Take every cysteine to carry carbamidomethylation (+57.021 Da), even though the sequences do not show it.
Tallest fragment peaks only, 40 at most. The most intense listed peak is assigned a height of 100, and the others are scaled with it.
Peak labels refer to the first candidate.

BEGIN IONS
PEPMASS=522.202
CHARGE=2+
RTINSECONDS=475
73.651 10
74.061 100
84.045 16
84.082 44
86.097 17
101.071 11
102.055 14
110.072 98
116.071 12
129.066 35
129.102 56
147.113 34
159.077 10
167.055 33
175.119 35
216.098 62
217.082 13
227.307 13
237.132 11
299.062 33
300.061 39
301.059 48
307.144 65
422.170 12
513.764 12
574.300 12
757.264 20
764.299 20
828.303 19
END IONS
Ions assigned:
147.113	y1
307.144	y2
422.170	y3
757.264	y6
828.303	y7
216.098	b2
129.102	y1-H2O
74.061	a1
84.082	imm K-NH3
Proposed peptide: TNAGMM(ox)DCK
Est. probability: 0.50
Competing matches: TNAGM(ox)MDCK (0.45)
Protein: Elongation factor Ts (tsf, Q1D1I0)
Protein's organism: Myxococcus xanthus
Observed mass: 1042.389 Da

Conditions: The sample originates from Myxococcus xanthus DK 1622. Cells lysed in 2% SLS at 95 °C, reduced (TCEP), alkylated (iodoacetamide), acetone precipitated, trypsin digested, C18 desalted; nanoLC C18 120 min gradient on Q Exactive Plus, data-dependent MS/MS, label-free quantification (iBAQ). Experimental condition: strain: DK1622 derivative. Cleavage enzyme: trypsin.